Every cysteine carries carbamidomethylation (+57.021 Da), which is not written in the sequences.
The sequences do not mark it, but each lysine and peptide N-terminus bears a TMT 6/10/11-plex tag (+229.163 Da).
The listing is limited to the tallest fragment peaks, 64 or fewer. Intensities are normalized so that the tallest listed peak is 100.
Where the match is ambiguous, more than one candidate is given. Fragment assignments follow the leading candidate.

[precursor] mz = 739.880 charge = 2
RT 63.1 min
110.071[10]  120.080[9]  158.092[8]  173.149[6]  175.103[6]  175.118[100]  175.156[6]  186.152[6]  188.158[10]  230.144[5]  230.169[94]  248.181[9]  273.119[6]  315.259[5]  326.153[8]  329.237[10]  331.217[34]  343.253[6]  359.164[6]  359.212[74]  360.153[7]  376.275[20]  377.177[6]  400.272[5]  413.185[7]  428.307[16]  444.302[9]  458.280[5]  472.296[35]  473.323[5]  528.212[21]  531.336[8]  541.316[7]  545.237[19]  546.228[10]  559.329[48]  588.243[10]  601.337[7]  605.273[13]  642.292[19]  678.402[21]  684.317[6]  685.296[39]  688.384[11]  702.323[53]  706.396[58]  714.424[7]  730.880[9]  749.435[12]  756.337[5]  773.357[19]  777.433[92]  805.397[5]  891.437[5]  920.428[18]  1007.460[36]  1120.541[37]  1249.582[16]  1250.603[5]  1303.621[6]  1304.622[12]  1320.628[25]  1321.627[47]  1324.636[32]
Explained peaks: 175.12 (y1 +R); 377.18 (y3 +SD); 605.27 (y5 +PM); 702.32 (y6 +P); 773.36 (y7 +A); 920.43 (y8 +F); 1007.46 (y9 +S); 1120.54 (y10 +L); 359.21 (b1 +E); 472.30 (b2 +L); 559.33 (b3 +S); 706.40 (b4 +F); 777.43 (b5 +A); 158.09 (y1-NH3); 273.12 (y2-NH3); 359.16 (y3-H2O); 360.15 (y3-NH3); 588.24 (y5-NH3); 684.32 (y6-H2O); 685.30 (y6-NH3); 756.34 (y7-NH3); 541.32 (b3-H2O); 688.38 (b4-H2O); 331.22 (a1); 444.30 (a2); 531.34 (a3); 678.40 (a4); 749.44 (a5); 326.15 (int(PPM)); 413.19 (int(PPMS)); 528.21 (int(PPMSD)); 120.08 (imm. F); 230.17 (whole tag)
Call: ELSFAPPMSDR [99%]
Modifications: only the fixed ones
Molecular formula: C62[13C]4H104N15[15N]O20S
Bonds covered: 8 of 10
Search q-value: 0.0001
Neutral mass: 1477.745 Da

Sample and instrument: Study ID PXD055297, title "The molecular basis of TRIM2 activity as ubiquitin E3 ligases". Species in the dataset: Homo sapiens and Mus musculus. Recorded for this sample: method: TMT isobaric labelling, high pH reversed-phase fractionation, nanoLC-MS/MS DDA; fraction: fraction 11. Proteins were proteolysed with trypsin. Frag. method: HCD.